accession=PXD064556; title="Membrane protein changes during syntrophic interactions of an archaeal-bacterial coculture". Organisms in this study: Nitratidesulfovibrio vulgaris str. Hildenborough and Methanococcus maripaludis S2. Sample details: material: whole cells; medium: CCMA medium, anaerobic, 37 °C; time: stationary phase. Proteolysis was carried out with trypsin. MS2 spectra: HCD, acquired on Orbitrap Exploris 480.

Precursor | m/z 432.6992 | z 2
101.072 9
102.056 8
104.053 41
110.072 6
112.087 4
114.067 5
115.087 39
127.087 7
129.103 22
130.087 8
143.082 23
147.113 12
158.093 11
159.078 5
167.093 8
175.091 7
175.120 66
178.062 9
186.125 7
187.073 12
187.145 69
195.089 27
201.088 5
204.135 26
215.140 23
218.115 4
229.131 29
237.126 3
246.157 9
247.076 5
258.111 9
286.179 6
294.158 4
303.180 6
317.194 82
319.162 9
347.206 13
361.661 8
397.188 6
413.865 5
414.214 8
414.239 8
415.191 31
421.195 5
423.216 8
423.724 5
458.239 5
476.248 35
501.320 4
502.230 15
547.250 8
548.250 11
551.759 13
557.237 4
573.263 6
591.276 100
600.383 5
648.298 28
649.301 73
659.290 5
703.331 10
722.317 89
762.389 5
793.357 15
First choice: AAMDETAR, 0.99
Modified residues: none; Elemental formula: C33H57N11O14S; Monoisotopic mass: 863.3807 Da; Precursor mass error: +3.6 ppm; Bonds covered: 7 of 7; Species: Nitratidesulfovibrio vulgaris
Annotation:
- 102.056: Imm-E
- 104.053: Imm-M
- 112.087: Imm-R-NH3
- 115.087: a(2)+
- 143.082: b(2)+
- 158.093: y(1)-NH3+
- 175.120: y(1)+
- 229.131: y(2)-NH3+
- 246.157: y(2)+
- 247.076: internal-MD
- 347.206: y(3)+
- 361.661: y(6)++
- 458.239: y(4)-H2O+
- 476.248: y(4)+
- 573.263: y(5)-H2O+
- 591.276: y(5)+
- 722.317: y(6)+
- 793.357: y(7)+